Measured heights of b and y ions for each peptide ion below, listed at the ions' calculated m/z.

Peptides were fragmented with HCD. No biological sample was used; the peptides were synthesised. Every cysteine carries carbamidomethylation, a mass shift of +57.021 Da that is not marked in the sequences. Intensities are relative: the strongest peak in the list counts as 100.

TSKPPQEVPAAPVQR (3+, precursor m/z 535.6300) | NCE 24
189.087 4 b2
250.153 2 y4++
285.672 1 y5++
317.182 1 b3
320.177 2 b6++
369.716 83 y7++
384.698 28 b7++
419.251 3 y8++
434.232 20 b8++
482.759 1 b9++
499.299 14 y4
553.796 2 b11++
570.336 7 y5
639.346 2 b6
641.373 7 y6
644.854 3 y12++
708.902 4 y13++
738.426 100 y7
752.418 2 y14++
768.389 27 b7
867.457 23 b8

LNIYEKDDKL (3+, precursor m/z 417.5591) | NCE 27
132.102 16 y1
228.134 72 b2
260.197 13 y2
309.676 4 y5++
341.218 4 b3
374.198 6 y6++
375.224 22 y3
455.729 66 y7++
490.251 19 y4
512.271 73 y8++
560.288 6 b9++
569.293 100 y9++
618.346 24 y5
747.388 35 y6
910.452 83 y7

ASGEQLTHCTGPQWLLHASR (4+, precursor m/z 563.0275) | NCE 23
159.076 16 b2
333.188 1 y3
345.140 1 b4
470.247 5 y4
521.593 2 y13+++
554.307 3 y9++
555.276 8 y14+++
582.817 3 y10++
583.331 7 y5
592.970 8 y15+++
633.341 2 y11++
635.656 11 y16+++
678.671 7 y17+++
684.304 1 b13++
692.330 3 b19+++
696.415 2 y6
697.678 100 y18+++
713.356 3 y12++
726.688 41 y19+++
832.410 1 y14++
882.494 2 y7

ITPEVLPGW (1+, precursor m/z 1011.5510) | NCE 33
205.097 10 y1
215.139 6 b2
262.119 18 y2
312.192 2 b3
359.171 100 y3
441.234 15 b4
472.255 26 y4
540.303 45 b5
653.387 9 b6
797.419 4 y7

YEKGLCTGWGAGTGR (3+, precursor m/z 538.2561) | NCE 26
175.119 2 y1
232.140 2 y2
259.638 2 y6++
293.113 6 b2
333.188 3 y3
352.677 7 y7++
376.176 2 b6++
381.188 2 y8++
390.210 32 y4
455.210 2 b8++
461.247 20 y5
511.727 2 y10++
518.268 100 y6
548.250 6 b9++
576.761 5 b10++
591.314 5 b5
612.279 1 b11++
660.828 7 y13++
704.347 16 y7
725.349 2 y14++
751.344 4 b6
761.369 11 y8
852.392 3 b7
862.417 4 y9
909.413 18 b8
1095.493 2 b9

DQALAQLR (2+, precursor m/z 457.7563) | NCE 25
175.119 5 y1
244.093 74 b2
288.203 7 y2
300.695 1 y5++
315.130 43 b3
416.262 14 y3
428.214 4 b4
487.299 64 y4
499.251 1 b5
600.383 54 y5
671.420 100 y6

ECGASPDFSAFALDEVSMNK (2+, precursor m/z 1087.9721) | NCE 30
147.113 12 y1
261.156 61 y2
290.081 39 b2
347.102 52 b3
392.196 12 y3
418.139 20 b4
479.228 100 y4
505.171 18 b5
578.297 41 y5
707.339 20 y6
822.366 59 y7
935.450 59 y8
1006.487 52 y9
1153.556 59 y10
1224.593 45 y11
1311.625 46 y12
1458.693 20 y13
1670.773 54 y15

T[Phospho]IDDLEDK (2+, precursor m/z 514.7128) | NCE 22
147.113 4 y1
262.140 5 y2
295.105 5 b2
391.182 5 y3
424.206 31 y7++
504.266 6 y4
619.293 10 y5
734.320 100 y6
847.404 40 y7

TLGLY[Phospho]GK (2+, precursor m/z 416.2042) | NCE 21
215.139 25 b2
272.160 3 b3
365.680 5 y6++
447.164 5 y3
560.248 3 y4
617.269 100 y5
730.354 3 y6

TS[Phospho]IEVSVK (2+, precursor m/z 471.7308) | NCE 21
147.113 31 y1
246.181 29 y2
269.053 36 b2
333.213 40 y3
337.708 6 y6++
382.137 6 b3
432.282 26 y4
511.180 10 b4
561.324 100 y5
610.248 6 b5
674.408 76 y6
841.407 24 y7

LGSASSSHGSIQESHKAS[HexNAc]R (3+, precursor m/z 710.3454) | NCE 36
171.113 100 b2
175.119 40 y1
258.145 90 b3
536.267 30 y3
664.362 36 y4
701.850 34 y11++

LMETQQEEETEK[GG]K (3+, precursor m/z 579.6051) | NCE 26
147.113 9 y1
245.132 35 b2
310.174 5 y4++
374.174 10 b3
389.251 16 y2
439.217 6 y6++
475.222 8 b4
518.293 15 y3
603.281 7 b5
619.341 35 y4
631.797 9 y9++
682.320 31 y10++
746.842 100 y11++
748.384 36 y5
812.362 61 y12++
860.382 8 b7
877.426 45 y6
1006.469 18 y7
1134.527 7 y8